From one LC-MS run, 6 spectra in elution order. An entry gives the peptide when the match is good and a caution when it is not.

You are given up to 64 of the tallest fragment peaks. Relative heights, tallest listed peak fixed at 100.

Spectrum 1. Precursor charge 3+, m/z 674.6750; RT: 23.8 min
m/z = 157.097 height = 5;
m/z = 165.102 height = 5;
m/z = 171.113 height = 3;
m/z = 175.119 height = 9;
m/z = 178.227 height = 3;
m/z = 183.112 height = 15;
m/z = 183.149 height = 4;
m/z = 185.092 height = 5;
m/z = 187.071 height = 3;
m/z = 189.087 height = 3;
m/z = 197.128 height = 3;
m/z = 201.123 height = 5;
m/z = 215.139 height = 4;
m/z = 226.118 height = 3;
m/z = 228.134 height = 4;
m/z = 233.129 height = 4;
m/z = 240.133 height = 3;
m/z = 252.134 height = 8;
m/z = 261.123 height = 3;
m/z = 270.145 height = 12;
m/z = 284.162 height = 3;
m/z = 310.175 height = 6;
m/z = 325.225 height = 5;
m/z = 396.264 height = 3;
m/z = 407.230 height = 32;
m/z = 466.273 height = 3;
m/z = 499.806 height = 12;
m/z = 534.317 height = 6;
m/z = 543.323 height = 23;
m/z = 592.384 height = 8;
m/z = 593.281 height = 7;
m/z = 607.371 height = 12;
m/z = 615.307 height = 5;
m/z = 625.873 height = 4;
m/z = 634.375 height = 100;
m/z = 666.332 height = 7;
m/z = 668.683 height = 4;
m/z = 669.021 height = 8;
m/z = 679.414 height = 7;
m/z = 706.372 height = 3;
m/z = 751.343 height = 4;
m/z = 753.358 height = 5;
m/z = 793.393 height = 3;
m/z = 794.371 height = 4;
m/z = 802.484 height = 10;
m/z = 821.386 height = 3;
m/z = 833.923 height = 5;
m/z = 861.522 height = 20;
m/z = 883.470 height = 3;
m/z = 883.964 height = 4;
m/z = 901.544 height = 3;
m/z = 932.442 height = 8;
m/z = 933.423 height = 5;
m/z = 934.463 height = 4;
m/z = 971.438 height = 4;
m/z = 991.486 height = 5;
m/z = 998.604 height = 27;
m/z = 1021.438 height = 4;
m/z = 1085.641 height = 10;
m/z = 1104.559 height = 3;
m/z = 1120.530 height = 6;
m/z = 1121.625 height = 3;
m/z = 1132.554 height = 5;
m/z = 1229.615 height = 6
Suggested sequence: HINNNLSPSLGDAQEEKR - 90%
Mass error: +5.2 ppm
Cleavages seen: 6 of 17
Species: Mus musculus
Interpreted peaks:
* 175.119 = y1
* 593.281 = b5
* 615.307 = y11 2+
* 706.372 = b6
* 793.393 = b7
* 932.442 = y8
* 934.463 = y17-NH3 2+
* 1132.554 = y10
* 1229.615 = y11

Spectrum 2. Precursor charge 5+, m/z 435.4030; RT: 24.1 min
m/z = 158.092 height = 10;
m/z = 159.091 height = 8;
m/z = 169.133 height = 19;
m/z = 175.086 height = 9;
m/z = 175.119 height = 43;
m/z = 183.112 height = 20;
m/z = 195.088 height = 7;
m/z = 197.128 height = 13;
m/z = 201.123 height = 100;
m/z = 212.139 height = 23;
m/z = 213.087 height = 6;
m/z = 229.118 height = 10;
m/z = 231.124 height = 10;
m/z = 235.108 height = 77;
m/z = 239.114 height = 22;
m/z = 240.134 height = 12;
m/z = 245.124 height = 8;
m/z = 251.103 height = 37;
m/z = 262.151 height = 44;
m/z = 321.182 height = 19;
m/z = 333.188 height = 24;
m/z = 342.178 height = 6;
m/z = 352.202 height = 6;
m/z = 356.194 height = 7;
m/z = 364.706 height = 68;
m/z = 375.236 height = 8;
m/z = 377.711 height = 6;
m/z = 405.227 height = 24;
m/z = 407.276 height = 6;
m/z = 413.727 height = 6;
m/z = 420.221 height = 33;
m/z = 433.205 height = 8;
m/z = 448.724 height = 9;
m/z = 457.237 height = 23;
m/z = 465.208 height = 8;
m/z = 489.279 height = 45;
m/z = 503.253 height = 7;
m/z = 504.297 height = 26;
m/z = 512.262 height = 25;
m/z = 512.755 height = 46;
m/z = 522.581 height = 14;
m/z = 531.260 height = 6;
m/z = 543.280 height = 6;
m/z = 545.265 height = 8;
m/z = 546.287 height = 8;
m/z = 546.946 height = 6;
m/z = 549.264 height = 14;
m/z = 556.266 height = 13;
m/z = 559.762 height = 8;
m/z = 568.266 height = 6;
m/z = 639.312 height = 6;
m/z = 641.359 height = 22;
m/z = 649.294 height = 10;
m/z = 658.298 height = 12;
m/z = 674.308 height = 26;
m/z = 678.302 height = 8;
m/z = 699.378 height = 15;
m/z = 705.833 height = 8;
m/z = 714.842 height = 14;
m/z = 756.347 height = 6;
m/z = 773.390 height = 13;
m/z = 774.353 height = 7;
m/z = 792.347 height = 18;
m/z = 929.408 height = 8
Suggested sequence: DLDYTHLEEKHNEESASR - 99%
Mass error: +3.1 ppm
Cleavages seen: 13 of 17
Species: Mus musculus
Interpreted peaks:
* 158.092 = y1-NH3
* 175.119 = y1
* 201.123 = a2
* 229.118 = b2
* 245.124 = y2-NH3
* 262.151 = y2
* 333.188 = y3
* 420.221 = y4
* 465.208 = y8 2+
* 522.581 = y13 3+
* 531.260 = y5-H2O
* 549.264 = y5
* 556.266 = y14 3+
* 649.294 = y11-H2O 2+
* 658.298 = y11 2+
* 678.302 = y6
* 705.833 = y12-H2O 2+
* 714.842 = y12 2+
* 792.347 = y7
* 929.408 = y8

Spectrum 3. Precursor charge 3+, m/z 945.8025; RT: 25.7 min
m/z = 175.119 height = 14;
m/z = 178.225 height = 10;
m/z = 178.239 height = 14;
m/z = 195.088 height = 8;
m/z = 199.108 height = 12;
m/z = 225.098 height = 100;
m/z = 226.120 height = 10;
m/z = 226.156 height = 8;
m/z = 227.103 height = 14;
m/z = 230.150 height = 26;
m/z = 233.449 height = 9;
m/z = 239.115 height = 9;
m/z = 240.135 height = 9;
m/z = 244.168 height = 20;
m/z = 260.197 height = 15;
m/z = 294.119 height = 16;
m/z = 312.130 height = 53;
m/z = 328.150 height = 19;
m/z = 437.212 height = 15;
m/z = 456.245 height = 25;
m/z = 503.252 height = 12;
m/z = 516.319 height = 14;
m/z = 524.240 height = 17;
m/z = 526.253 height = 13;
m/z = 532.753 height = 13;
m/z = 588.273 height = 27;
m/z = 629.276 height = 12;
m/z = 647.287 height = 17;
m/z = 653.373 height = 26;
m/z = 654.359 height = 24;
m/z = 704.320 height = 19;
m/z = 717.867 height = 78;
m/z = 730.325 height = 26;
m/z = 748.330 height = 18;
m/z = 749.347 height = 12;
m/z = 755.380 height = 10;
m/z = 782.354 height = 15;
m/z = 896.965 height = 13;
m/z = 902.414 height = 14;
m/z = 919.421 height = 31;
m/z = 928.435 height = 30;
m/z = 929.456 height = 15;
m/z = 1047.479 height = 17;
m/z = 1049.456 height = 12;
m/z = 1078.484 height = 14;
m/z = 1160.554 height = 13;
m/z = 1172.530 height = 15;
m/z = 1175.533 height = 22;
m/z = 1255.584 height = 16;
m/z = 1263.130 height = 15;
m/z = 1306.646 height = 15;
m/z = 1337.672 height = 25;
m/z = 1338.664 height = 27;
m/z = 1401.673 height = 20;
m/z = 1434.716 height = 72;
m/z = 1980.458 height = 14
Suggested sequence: SHSPTHTPTPETKPPTEDELHQQIK - 90%
Mass error: +0.8 ppm
Cleavages seen: 11 of 24
Species: Mus musculus
Interpreted peaks:
* 199.108 = int. PT
* 225.098 = b2
* 226.156 = int. KP
* 227.103 = int. PE
* 230.150 = int. TK
* 239.115 = int. TH
* 260.197 = y2
* 294.119 = b3-H2O
* 312.130 = b3
* 328.150 = int. TPE
* 437.212 = int. PTHT
* 456.245 = int. PETK
* 516.319 = y4
* 526.253 = int. PTPET
* 629.276 = b6-H2O
* 647.287 = b6
* 653.373 = y5
* 717.867 = y12 2+
* 730.325 = b7-H2O
* 748.330 = b7
* 896.965 = y15 2+
* 928.435 = b9-H2O
* 1160.554 = b21 2+
* 1172.530 = b11
* 1255.584 = b12-H2O
* 1337.672 = y11
* 1338.664 = y11 iso1
* 1401.673 = b13
* 1434.716 = y12

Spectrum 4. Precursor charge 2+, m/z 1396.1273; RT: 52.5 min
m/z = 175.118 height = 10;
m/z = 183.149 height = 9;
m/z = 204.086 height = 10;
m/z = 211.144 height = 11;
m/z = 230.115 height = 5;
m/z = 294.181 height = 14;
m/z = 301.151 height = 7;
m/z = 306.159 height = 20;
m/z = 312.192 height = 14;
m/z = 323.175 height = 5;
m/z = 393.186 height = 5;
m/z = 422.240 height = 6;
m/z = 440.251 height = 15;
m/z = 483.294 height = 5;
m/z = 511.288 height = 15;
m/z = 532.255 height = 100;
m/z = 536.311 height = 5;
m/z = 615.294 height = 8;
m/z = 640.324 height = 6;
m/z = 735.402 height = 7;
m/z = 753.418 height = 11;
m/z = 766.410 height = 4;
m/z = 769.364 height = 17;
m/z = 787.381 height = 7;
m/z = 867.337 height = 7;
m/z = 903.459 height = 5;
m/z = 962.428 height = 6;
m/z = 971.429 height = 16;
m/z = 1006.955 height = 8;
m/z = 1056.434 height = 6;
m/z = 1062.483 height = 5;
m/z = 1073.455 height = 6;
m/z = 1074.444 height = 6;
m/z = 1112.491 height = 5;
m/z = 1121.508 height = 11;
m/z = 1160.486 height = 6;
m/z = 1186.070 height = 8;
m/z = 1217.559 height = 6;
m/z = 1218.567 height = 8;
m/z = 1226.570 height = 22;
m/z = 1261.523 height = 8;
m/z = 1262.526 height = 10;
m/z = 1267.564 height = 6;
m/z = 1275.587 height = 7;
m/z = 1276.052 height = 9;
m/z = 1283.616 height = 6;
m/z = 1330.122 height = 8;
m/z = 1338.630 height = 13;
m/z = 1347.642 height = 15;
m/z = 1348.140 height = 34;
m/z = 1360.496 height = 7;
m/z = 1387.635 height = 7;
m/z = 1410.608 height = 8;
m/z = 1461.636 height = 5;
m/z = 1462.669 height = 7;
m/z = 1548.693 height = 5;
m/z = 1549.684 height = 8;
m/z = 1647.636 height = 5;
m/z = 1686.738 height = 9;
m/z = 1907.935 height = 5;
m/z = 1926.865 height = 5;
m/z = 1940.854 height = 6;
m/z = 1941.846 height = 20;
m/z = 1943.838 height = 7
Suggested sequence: ELPLTQAPSAHSSITSGSC(cam)PGT(ph)PEMR - 90%
Mass error: +1.7 ppm
Cleavages seen: 5 of 25
Species: Mus musculus
Interpreted peaks:
* 175.118 = y1
* 301.151 = int. TQA
* 306.159 = y2
* 312.192 = a3
* 393.186 = int. PSAH
* 440.251 = int. PLTQ
* 511.288 = int. PLTQA
* 532.255 = y4
* 536.311 = b5-H2O
* 615.294 = y5-H3PO4
* 735.402 = b7-H2O
* 753.418 = b7
* 769.364 = y7-H3PO4
* 867.337 = y7
* 1073.455 = y10-H3PO4
* 1121.508 = b22-H2O 2+
* 1160.486 = y11-H3PO4
* 1261.523 = y12-H3PO4
* 1262.526 = y12-H3PO4 iso1
* 1387.635 = precursor-NH3 2+
* 1461.636 = y14-H3PO4
* 1548.693 = y15-H3PO4
* 1549.684 = y15-H3PO4 iso1
* 1940.854 = y19-H3PO4

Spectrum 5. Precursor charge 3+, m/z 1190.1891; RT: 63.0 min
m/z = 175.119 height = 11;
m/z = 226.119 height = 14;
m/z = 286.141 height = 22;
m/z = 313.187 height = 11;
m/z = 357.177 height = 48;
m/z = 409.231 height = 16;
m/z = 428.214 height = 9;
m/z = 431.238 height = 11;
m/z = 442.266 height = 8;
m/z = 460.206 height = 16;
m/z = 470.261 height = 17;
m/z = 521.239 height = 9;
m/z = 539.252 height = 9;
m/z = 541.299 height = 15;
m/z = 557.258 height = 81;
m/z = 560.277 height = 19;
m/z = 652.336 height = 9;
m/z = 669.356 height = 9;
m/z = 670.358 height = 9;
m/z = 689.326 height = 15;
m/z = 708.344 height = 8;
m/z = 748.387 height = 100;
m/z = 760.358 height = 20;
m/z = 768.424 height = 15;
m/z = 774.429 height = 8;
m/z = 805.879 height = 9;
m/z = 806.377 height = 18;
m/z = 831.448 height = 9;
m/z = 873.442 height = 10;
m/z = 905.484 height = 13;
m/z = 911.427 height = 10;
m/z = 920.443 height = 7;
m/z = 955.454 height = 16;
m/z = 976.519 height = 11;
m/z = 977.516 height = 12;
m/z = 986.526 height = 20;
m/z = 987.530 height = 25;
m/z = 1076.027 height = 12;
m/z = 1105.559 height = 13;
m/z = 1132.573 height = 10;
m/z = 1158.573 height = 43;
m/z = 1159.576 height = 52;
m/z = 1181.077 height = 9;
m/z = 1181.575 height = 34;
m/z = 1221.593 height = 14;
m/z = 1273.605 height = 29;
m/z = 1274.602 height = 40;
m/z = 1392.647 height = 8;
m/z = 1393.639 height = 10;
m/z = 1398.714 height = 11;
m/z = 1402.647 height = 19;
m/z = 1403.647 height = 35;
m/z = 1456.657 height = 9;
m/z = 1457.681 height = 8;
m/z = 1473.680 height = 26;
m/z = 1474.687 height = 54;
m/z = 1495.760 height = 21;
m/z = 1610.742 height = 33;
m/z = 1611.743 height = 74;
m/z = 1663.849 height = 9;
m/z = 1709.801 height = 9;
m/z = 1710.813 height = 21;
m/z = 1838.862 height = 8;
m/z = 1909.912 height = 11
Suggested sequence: EDTGC(cam)NLQHISDRENIDDLNMEFNPSDHPR - 60%; else something else - 40%
Interpreted peaks:
* 175.119 = y1
* 409.231 = y3
* 708.344 = y6
* 1456.657 = y12

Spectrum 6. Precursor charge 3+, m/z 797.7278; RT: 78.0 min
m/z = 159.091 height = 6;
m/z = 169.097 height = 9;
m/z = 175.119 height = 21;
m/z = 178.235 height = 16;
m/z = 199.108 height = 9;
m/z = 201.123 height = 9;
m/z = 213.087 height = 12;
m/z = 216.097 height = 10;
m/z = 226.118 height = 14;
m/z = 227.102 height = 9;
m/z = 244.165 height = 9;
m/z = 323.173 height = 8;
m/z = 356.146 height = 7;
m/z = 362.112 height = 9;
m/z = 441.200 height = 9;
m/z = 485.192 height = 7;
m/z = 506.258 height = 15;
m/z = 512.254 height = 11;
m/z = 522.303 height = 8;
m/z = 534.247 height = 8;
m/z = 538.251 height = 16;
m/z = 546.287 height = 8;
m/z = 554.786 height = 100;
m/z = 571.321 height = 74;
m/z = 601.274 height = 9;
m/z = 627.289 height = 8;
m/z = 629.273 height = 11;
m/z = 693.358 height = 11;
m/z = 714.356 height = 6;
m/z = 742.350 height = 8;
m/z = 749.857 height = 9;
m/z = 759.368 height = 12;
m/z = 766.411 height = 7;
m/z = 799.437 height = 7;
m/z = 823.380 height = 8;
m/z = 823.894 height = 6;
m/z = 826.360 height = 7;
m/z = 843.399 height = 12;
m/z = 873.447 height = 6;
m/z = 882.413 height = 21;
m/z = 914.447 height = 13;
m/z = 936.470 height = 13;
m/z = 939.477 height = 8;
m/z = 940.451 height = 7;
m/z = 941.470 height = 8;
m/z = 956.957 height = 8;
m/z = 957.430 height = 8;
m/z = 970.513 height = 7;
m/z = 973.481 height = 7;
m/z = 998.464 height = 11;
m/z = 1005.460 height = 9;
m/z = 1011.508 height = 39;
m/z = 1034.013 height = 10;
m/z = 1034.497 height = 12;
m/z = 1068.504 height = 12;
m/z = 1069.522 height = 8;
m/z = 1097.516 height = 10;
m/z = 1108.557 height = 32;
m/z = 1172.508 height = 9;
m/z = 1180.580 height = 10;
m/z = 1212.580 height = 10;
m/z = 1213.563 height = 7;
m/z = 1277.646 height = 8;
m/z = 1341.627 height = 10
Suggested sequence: SQPPS(ph)PGLIASPAPPDLDPEAVR - 60%; else SQPPSPGLIAS(ph)PAPPDLDPEAVR - 30%; else something else - 10%
Species: Mus musculus
Interpreted peaks (top candidate):
* 169.097 = int. PA
* 175.119 = y1
* 199.108 = int. PE-CO
* 213.087 = int. PD
* 216.097 = b2
* 226.118 = int. QP
* 227.102 = int. PE
* 323.173 = int. QPP
* 362.112 = int. PPS(ph)
* 441.200 = int. PDLD
* 506.258 = y9 2+
* 538.251 = int. PPDLD
* 554.786 = y10 2+
* 571.321 = y5
* 629.273 = int. PPS(ph)PGL
* 799.437 = y7
* 826.360 = b8-H2O
* 914.447 = y8
* 957.430 = b9
* 1011.508 = y9
* 1097.516 = b11-H2O
* 1108.557 = y10
* 1212.580 = b12

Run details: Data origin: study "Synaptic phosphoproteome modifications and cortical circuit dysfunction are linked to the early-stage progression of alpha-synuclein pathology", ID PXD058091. Taxonomy: Mus musculus. The sample: strain: C57; material: sensorimotor cortex homogenate; treatment: alpha-synuclein preformed fibrils; time: 3 months post-injection; extract: phosphopeptide enrichment (PolyMAC). Cleaved with trypsin. Spectra from Orbitrap Fusion Lumos, fragmentation method HCD.